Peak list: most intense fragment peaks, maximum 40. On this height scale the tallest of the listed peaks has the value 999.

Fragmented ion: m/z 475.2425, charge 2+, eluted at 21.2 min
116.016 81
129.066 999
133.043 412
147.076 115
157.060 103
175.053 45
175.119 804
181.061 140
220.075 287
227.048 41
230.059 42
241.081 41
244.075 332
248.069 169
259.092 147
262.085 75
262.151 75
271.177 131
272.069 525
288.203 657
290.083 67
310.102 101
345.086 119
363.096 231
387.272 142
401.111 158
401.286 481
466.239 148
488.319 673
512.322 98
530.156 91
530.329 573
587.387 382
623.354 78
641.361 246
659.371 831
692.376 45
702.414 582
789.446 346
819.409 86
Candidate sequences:
1) C(cam)SDVTVIR | confident, 99%
PTMs: carbamidomethylation on C1
Calculated monoisotopic mass: 948.4699 Da
Matched intensity: 48%
Bond coverage: 7 of 7
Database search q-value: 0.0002
Precursor neutral mass: 948.470 Da
Order taken from the database: none
Marked peaks:
| m/z | ion |
|---|---|
| 133.043 | a1 |
| 175.119 | y1 |
| 220.075 | a2 |
| 230.059 | b2-H2O |
| 248.069 | b2 |
| 271.177 | y2-NH3 |
| 288.203 | y2 |
| 345.086 | b3-H2O |
| 363.096 | b3 |
| 387.272 | y3 |
| 466.239 | p-H2O^2 |
| 488.319 | y4 |
| 587.387 | y5 |
| 702.414 | y6 |
| 789.446 | y7 |

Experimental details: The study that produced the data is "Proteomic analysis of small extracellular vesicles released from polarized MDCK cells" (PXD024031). Sample: Canis lupus familiaris. Serum-free media cleared by stepwise centrifugation and 0.22 µm filtration; sEVs pelleted by ultracentrifugation (P100); TCA precipitation; DTT/iodoacetic acid; trypsin; SCX and C18 tip cleanup; EASY-nLC 1200 with Q Exactive Plus, data-dependent MS/MS. The sample: strain: MDCK; material: small extracellular vesicles (100,000 g pellet) from conditioned medium; medium: culture medium without fetal bovine serum. Cleaved with trypsin.